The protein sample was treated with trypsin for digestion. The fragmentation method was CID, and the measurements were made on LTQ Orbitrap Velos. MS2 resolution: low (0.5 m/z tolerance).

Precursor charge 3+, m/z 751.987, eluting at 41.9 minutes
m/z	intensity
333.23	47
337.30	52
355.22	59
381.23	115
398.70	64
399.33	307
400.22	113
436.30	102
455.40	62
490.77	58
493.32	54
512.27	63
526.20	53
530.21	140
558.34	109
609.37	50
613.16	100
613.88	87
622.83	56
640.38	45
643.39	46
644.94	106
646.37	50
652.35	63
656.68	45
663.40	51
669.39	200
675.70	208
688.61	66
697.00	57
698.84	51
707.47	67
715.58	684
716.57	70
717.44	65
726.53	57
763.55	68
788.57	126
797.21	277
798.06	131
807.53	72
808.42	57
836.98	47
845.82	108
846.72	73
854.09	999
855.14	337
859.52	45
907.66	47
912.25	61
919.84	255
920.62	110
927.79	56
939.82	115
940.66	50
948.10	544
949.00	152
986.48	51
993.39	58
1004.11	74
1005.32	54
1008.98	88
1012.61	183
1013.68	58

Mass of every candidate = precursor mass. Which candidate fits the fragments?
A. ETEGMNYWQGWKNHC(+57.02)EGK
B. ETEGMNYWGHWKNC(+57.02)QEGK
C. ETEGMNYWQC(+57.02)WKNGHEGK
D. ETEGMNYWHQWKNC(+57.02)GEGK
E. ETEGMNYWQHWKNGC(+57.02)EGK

Answer: A
Matches (b and y ions) = 11 for A, 7 for B, 9 for C, 7 for D and 9 for E.

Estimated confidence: 0.99
Marked peaks: 333.23 y3, 493.32 y4, 530.21 b5-18 or y8(2+), 558.34 y9(2+), 715.58 y11(2+), 797.21 y12(2+), 854.09 y13(2+), 919.84 y14(2+), 948.10 y15(2+), 993.39 b8-18, 1012.61 y16(2+)